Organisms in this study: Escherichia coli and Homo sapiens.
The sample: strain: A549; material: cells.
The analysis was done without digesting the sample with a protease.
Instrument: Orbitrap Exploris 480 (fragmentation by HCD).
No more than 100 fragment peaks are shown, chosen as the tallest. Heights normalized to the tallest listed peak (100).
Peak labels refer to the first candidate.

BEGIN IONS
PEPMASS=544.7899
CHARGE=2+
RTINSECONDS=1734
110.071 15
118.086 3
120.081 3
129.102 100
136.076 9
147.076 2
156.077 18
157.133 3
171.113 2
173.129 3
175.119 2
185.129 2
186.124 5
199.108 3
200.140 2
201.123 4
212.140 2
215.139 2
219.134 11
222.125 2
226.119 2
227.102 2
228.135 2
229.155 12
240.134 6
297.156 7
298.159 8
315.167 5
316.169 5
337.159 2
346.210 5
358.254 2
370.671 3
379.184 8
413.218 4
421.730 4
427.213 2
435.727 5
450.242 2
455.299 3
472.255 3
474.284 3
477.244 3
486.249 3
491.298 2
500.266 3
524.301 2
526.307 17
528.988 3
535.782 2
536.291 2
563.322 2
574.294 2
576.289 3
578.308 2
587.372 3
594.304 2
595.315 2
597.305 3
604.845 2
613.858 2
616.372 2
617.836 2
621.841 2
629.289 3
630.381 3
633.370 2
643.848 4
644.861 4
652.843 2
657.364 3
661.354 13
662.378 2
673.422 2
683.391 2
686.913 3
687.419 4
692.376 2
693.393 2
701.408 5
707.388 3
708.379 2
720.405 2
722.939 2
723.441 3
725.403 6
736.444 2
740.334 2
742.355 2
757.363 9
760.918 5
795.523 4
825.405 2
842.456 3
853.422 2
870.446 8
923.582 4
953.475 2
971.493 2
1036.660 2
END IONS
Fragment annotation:
| m/z | ion |
|---|---|
| 118.086 | y1 +V |
| 219.134 | y2 +T |
| 200.140 | b2 +KA |
| 500.266 | b4 +YH |
| 757.363 | b6 +EQ |
| 379.184 | b6^2 |
| 870.446 | b7 +L |
| 435.727 | b7^2 |
| 971.493 | b8 +T |
| 486.249 | b8^2 |
| 201.123 | y2-18 |
| 740.334 | b6-17 |
| 370.671 | b6-17^2 |
| 853.422 | b7-17 |
| 427.213 | b7-17^2 |
| 477.244 | b8-18^2 |
| 842.456 | a7 |
| 535.782 | parent-18^2 |
| 110.071 | imm H |
| 136.076 | imm Y |
Candidate: KAYHEQLTV (prob. 0.99)
Modified residues: none | Elemental formula: C49H77N13O15 | Calculated mass: 1087.5662 Da | Cleavages seen: 5 of 8 | Precursor neutral mass: 1087.565 Da | Residues the ladder does not order: K1-A2, Y3-H4, E5-Q6